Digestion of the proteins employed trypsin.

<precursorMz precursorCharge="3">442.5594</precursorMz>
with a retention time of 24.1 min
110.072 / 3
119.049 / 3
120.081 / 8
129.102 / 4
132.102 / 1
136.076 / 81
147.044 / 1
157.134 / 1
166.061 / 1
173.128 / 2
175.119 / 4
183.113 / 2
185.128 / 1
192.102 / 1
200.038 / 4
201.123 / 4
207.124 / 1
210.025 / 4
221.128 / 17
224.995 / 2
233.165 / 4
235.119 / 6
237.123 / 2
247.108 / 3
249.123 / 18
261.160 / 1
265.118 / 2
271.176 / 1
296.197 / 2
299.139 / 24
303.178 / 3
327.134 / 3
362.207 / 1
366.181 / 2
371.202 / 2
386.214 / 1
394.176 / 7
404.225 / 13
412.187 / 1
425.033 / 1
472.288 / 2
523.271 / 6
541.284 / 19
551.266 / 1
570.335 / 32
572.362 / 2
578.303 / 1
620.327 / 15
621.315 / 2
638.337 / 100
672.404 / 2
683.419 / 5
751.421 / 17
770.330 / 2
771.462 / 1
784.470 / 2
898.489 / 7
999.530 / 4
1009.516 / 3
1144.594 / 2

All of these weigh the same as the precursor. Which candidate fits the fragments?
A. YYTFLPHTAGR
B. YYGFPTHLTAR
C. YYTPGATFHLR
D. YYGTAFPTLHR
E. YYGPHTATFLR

It's A: YYTFLPHTAGR. In terms of matched b and y ions, the counts are 9 for A, 3 for B, 4 for C, 3 for D and 3 for E.

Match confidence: 99%
Labelled peaks: 175.12 (y1+); 303.18 (y3+); 404.23 (y4+); 541.28 (y5+); 638.34 (y6+); 751.42 (y7+); 898.49 (y8+); 999.53 (y9+); 327.13 (b2+); 386.21 (y4-H2O+); 523.27 (y5-H2O+); 620.33 (y6-H2O+); 621.32 (y6-NH3+); 1144.59 (y10-H2O+); 299.14 (a2+); 207.12 (internal-PH-CO); 221.13 (internal-TF-CO); 233.17 (internal-FL-CO); 235.12 (internal-PH); 237.12 (internal-YT-CO); 247.11 (internal-YT-H2O); 249.12 (internal-TF); 261.16 (internal-FL); 265.12 (internal-YT); 362.21 (internal-TFL); 394.18 (internal-YTF-H2O); 412.19 (internal-YTF); 110.07 (imm. H); 120.08 (imm. F); 136.08 (imm. Y)